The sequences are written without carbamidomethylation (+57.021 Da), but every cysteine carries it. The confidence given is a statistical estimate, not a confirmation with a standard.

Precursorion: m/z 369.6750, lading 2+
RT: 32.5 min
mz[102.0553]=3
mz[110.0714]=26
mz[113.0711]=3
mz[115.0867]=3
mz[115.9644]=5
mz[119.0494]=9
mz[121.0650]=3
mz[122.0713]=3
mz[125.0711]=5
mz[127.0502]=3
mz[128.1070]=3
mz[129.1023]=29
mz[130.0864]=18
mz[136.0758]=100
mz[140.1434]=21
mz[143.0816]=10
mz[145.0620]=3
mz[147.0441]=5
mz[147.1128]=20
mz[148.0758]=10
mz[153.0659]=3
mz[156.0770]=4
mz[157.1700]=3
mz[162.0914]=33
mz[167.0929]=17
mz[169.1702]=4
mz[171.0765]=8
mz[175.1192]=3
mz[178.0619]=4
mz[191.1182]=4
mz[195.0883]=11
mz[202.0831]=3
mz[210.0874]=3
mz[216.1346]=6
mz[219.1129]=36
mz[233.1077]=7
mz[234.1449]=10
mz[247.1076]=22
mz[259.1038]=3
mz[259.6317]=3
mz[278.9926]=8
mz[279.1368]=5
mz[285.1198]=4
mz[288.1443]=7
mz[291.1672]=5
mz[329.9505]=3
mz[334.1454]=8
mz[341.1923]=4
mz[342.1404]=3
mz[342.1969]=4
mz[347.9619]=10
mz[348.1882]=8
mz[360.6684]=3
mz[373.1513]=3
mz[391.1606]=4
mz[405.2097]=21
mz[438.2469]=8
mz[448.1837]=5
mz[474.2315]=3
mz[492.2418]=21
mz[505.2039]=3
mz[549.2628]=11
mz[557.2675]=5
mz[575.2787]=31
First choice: [Delta:H(2)C(2)]-YGSGGGSK [low, 45%] / something else [low, 55%]
Precursor neutral mass: 737.335 Da
Peak assignments: 136.0758 immonium Y; 219.1129 a(2); 162.0914 a(1); 129.1023 y(1)-H2O; 247.1076 b(2); 405.2097 y(5); 492.2418 y(6); 147.1128 y(1); 130.0864 y(1)-NH3; 549.2628 y(7); 234.1449 y(2); 348.1882 y(4); 216.1346 y(2)-H2O; 291.1672 y(3); 448.1837 b(5); 391.1606 b(4); 474.2315 y(6)-H2O; 145.0620 int GS; 373.1513 b(4)-H2O; 360.6684 p-H2O++; 259.1038 int GSGG; 127.0502 int GS-H2O; 202.0831 int GSG; 505.2039 b(6)

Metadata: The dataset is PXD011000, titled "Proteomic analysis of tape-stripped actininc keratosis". The sample was obtained from Homo sapiens. Sample details: material: skin stratum corneum (tape strip); clinical group: normal skin. For digestion, trypsin was used. Measured on Q Exactive (HCD).